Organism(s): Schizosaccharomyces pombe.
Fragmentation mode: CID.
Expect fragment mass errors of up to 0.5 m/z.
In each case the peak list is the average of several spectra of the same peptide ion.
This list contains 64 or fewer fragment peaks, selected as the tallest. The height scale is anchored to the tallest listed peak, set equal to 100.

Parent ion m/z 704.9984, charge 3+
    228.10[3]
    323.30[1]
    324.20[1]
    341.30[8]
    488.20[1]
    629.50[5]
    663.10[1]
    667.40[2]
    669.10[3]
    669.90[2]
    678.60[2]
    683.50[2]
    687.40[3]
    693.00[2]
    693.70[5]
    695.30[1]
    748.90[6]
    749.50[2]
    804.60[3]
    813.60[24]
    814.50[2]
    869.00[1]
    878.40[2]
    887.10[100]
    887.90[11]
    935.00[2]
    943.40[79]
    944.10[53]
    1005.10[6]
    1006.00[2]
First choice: NLLFEC(cam)TEQELYNHFR - 0.90
Molecular formula: C94H137N25O29S; Theoretical neutral mass: 2111.9735 Da; Order not shown by the fragments: N1-L2, T7-R16
Ions assigned:
    228.10[3] b2
    323.30[1] n/a
    324.20[1] n/a
    341.30[8] b3
    488.20[1] n/a
    629.50[5] y14+++
    663.10[1] n/a
    667.40[2] n/a
    669.10[3] y10++
    669.90[2] n/a
    678.60[2] n/a
    683.50[2] n/a
    687.40[3] n/a
    693.00[2] n/a
    693.70[5] n/a
    695.30[1] n/a
    748.90[6] y11++
    749.50[2] n/a
    804.60[3] n/a
    813.60[24] y12++
    814.50[2] n/a
    869.00[1] n/a
    878.40[2] n/a
    887.10[100] y13++
    887.90[11] n/a
    935.00[2] n/a
    943.40[79] y14++
    944.10[53] n/a
    1005.10[6] n/a
    1006.00[2] n/a